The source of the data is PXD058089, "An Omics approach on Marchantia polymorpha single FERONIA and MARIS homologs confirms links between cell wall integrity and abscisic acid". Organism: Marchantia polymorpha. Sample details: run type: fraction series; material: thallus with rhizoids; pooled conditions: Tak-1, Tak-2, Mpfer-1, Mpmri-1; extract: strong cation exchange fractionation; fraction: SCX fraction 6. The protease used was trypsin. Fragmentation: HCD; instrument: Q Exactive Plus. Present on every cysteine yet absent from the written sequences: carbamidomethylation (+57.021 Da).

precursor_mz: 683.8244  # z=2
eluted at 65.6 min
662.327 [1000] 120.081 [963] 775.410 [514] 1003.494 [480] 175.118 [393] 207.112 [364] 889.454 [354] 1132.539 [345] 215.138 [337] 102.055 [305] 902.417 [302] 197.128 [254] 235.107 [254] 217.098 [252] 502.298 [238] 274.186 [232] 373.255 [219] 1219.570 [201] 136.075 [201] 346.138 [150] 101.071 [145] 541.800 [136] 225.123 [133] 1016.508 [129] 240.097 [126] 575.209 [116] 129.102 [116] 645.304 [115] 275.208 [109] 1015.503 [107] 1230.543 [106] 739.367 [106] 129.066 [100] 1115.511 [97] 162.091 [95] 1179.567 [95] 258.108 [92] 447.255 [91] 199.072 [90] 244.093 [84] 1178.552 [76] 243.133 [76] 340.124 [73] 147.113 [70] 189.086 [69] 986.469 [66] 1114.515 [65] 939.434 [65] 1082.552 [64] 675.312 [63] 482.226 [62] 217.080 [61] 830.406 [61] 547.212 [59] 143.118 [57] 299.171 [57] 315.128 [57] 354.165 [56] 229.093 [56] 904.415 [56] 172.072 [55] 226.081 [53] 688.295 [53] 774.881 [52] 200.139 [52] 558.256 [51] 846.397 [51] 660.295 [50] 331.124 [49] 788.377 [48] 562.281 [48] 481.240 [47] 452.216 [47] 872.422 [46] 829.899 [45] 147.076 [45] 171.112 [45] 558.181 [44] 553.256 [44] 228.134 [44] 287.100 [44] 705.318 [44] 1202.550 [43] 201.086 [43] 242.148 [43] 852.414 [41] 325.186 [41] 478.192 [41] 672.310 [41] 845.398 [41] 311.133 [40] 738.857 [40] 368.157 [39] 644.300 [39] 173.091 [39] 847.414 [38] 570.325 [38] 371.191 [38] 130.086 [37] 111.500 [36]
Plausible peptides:
#1 FSENNLCEVVR, confident
Modified residues: only the fixed ones
Theoretical neutral mass: 1365.6347 Da
Precursor mass error: -0.3 ppm
Backbone bonds with an ion: 10 of 10
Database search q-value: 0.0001
Observed mass: 1365.634 Da
Stretches of unproven order: none
Peak annotations:
y5 662.327
immonium F 120.081
y6 775.410
y8 1003.494
y1 175.118
a2 207.112
y7 889.454
y9 1132.539
immonium E 102.055
b2 235.107
b2-H2O 217.098
y4 502.298
y2 274.186
y3 373.255
y10 1219.570
b3-H2O 346.138
b5-NH3 575.209
y5-NH3 645.304
y9-NH3 1115.511
int(SE-H2O) 199.072
int(EN) 244.093
int(SE-CO) 189.086
y8-NH3 986.469
precursor-NH3++ 675.312
int(SE) 217.080
int(NN) 229.093
int(EN-H2O) 226.081
b6-NH3 688.295
int(NL-CO) 200.139
y9-NH3++ 558.256
int(SEN) 331.124
y7-NH3 872.422
int(NL) 228.134
b6 705.318
y10-NH3 1202.550
b4 478.192
Likely also present: ELEQAGIQYLGGPEDGDKK (3+, m/z 683.00): y1 147.113, b2 243.133, y2 275.208, y4 447.255, y5 562.281, y7 788.377, y8 845.398, y9 902.417, y10 1015.503